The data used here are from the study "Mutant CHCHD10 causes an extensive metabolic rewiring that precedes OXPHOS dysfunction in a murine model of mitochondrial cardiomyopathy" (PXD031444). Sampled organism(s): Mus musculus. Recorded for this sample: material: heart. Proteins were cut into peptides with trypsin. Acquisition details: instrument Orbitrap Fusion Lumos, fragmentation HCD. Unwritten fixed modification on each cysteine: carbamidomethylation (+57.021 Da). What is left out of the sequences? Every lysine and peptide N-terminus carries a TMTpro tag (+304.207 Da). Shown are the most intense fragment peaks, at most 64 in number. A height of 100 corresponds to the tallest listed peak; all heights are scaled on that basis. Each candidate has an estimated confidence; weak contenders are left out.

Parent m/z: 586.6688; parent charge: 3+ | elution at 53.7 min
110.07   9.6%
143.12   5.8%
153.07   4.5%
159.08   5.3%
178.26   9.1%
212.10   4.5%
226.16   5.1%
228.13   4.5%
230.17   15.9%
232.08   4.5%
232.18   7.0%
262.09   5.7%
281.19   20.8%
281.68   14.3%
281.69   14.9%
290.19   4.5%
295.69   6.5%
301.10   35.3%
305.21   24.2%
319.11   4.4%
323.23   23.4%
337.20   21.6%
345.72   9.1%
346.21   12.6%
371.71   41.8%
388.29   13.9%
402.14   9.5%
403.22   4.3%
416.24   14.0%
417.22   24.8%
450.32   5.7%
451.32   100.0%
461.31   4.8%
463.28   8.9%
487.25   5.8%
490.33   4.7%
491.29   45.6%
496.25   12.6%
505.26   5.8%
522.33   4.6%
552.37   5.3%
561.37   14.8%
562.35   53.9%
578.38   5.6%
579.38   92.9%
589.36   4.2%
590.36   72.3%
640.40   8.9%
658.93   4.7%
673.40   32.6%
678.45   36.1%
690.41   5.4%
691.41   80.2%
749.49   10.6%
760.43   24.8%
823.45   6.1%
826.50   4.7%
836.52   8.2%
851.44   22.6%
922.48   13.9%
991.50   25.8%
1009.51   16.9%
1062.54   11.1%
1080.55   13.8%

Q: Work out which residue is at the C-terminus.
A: It is lysine (K).

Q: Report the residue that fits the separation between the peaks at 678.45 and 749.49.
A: Taking the difference yields 71.04, in agreement with alanine (A), residue mass 71.04.

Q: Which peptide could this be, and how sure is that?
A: WVTCASAVQK
Assignment confidence: 99%

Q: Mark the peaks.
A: 159.08 [internal AS], 226.16 [y1²⁺], 228.13 [internal VQ], 232.08 [internal CA], 262.09 [internal TC], 281.68 [y2-NH3²⁺], 290.19 [y2²⁺], 301.10 [internal CAS-H2O], 305.21 [whole tag], 319.11 [internal CAS], 451.32 [y1], 491.29 [b1], 561.37 [y2-H2O], 562.35 [y2-NH3], 579.38 [y2], 590.36 [b2], 673.40 [b3-H2O], 678.45 [y3], 691.41 [b3], 749.49 [y4], 823.45 [a4], 836.52 [y5], 851.44 [b4], 922.48 [b5], 991.50 [b6-H2O], 1009.51 [b6], 1062.54 [b7-H2O], 1080.55 [b7]

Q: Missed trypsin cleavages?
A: It has none.

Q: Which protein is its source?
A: Titin (Ttn, A2ASS6), residues 21912 to 21921.

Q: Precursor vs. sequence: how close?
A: Expected m/z 586.6670; deviation +3.1 ppm.